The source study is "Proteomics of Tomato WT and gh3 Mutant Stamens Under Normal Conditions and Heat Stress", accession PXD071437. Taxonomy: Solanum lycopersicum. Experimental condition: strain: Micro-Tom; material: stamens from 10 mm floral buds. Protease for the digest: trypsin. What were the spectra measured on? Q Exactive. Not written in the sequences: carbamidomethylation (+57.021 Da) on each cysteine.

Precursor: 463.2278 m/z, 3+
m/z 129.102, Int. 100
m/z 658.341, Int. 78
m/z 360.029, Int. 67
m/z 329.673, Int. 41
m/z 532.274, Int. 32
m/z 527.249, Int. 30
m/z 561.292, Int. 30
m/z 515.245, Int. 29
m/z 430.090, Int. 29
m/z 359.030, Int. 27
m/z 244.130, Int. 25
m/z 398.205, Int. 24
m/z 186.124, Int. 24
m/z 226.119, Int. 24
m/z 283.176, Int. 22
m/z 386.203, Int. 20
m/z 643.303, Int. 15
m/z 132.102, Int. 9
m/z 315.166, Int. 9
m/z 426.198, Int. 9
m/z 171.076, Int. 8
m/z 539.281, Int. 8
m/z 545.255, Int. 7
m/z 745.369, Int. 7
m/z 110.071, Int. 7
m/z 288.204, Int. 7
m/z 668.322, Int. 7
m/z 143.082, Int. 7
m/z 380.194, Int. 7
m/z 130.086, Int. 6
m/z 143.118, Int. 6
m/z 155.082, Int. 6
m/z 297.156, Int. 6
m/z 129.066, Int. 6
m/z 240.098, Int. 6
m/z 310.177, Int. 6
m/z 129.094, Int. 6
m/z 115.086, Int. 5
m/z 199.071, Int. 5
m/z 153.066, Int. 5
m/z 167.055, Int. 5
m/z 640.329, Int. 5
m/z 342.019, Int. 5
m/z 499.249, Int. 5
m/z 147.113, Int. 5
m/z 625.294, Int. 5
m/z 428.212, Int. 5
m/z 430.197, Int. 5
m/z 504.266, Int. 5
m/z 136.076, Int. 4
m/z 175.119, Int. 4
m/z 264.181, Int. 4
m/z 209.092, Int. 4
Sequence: DKAAEQSPGKDEL
Posterior probability: 99%
Modifications: none
Elemental formula: C57H94N16O24
Theoretical neutral mass: 1386.6627 Da
Precursor error: -0.8 ppm
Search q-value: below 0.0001
Protein match: Protein disulfide-isomerase (A0A3Q7GX88)
Protein's organism: Solanum lycopersicum
Observed mass: 1386.662 Da
Residues whose order the peaks leave open: D1-K2, K10-E12
Peak labels: {"132.10": "y1", "226.12": "b2-18", "244.13": "b2", "283.18": "PGK internal", "297.16": "b3-18", "315.17": "b3", "329.67": "y6^2", "386.20": "b4", "398.21": "PGKD internal", "428.21": "y8-18^2", "504.27": "y4", "515.25": "b5", "527.25": "PGKDE internal", "561.29": "y5", "625.29": "b6-18", "640.33": "y6-18", "643.30": "b6", "658.34": "y6", "745.37": "y7"}